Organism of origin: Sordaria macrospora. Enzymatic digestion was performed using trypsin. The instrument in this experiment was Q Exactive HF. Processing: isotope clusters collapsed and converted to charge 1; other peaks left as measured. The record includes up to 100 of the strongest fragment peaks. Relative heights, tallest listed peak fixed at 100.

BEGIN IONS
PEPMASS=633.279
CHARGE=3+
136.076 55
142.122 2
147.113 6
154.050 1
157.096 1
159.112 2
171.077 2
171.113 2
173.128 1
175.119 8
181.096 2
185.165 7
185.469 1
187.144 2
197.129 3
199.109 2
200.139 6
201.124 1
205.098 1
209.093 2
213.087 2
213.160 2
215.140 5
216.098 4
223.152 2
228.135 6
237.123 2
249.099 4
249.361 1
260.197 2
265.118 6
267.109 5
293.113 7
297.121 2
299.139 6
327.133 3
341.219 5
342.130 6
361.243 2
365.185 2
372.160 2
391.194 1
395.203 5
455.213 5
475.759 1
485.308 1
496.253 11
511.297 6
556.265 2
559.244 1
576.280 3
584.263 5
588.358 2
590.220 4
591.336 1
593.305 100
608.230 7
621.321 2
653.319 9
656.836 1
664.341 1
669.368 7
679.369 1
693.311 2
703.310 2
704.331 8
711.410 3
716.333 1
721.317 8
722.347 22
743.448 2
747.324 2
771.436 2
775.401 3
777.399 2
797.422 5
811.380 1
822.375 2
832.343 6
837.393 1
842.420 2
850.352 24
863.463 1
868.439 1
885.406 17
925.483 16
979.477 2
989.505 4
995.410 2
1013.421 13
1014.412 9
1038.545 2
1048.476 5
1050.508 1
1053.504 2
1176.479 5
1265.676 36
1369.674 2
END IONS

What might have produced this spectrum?
EHPDEIEYYEPTGYR (0.99)

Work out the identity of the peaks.
imm Y at 136.076; internal-PT-28 at 171.113; y1 at 175.119; internal-PT-18 at 181.096; internal-PT at 199.109; internal-PD at 213.087; b2-18 at 249.099; internal-EY-28 at 265.118; b2 at 267.109; internal-EY at 293.113; internal-YY-28 at 299.139; internal-YY at 327.133; internal-PDE at 342.130; y3 at 395.203; internal-PDEI at 455.213; y4 at 496.253; y5-17 at 576.280; b5-18 at 590.220; y5 at 593.305; b5 at 608.230; b6-18 at 703.310; y6-18 at 704.331; b6 at 721.317; y6 at 722.347; internal-PDEIEY at 747.324; b7-18 at 832.343; b7 at 850.352; y7 at 885.406; b8-18 at 995.410; b8 at 1013.421; y8 at 1048.476; b9 at 1176.479